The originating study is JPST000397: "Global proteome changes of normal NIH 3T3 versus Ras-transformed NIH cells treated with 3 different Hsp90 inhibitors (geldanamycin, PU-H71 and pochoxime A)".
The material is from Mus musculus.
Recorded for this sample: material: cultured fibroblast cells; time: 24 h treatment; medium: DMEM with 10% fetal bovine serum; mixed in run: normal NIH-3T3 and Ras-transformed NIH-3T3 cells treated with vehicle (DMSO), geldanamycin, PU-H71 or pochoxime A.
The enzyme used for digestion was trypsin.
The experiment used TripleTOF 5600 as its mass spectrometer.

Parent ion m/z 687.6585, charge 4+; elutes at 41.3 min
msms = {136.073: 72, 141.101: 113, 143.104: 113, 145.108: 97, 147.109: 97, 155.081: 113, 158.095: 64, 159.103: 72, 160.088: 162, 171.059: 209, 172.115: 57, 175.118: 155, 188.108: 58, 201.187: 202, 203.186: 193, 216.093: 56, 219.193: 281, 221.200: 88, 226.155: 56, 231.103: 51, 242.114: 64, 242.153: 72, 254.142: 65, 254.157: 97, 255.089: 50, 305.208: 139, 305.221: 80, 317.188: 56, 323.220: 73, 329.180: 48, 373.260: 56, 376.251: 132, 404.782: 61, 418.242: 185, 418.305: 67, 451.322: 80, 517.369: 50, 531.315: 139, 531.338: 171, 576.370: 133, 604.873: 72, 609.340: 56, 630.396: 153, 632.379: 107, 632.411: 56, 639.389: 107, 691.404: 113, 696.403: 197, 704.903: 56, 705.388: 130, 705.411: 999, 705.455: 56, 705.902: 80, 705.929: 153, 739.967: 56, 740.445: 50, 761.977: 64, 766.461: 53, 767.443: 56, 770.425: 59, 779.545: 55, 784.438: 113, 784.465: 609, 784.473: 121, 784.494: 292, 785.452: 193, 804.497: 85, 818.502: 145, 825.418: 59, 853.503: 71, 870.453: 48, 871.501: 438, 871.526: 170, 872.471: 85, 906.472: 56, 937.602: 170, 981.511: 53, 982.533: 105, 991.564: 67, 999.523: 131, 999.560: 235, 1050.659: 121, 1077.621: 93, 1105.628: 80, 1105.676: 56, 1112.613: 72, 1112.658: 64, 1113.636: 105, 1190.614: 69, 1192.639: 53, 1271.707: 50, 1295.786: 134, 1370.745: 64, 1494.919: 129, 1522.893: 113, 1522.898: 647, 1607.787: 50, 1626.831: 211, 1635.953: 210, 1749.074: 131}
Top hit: (itraq8)-AK(itraq8)ELTGSNLLLQSPGVLTAAR
Confidence: confident
Molecular formula: C107[13C]14H211N33[15N]2O36
Explained intensity: 47%
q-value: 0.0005
Species: Mus musculus
Measured neutral mass: 2746.605 Da
Stretches of unproven order: P14-G15
Peak assignments:
  155.081 internal PG
  158.095 y1-NH3
  159.103 y3(2+)
  175.118 y1
  242.114 internal SPG
  317.188 y3
  329.180 internal LQS
  376.251 b1
  404.782 b2(2+)
  418.242 y4
  531.315 y5
  576.370 b5(2+)
  604.873 b6(2+)
  630.396 y6
  639.389 b7-H2O(2+)
  696.403 b8-H2O(2+)
  705.411 b8(2+)
  766.461 y8-H2O
  767.443 y8-NH3
  784.465 y8
  818.502 b10(2+)
  853.503 y9-H2O
  871.501 y9
  937.602 b3
  982.533 y10-NH3
  999.560 y10
  1050.659 b4
  1112.658 y11
  1295.786 b7
  1494.919 a9
  1522.898 b9
  1749.074 b11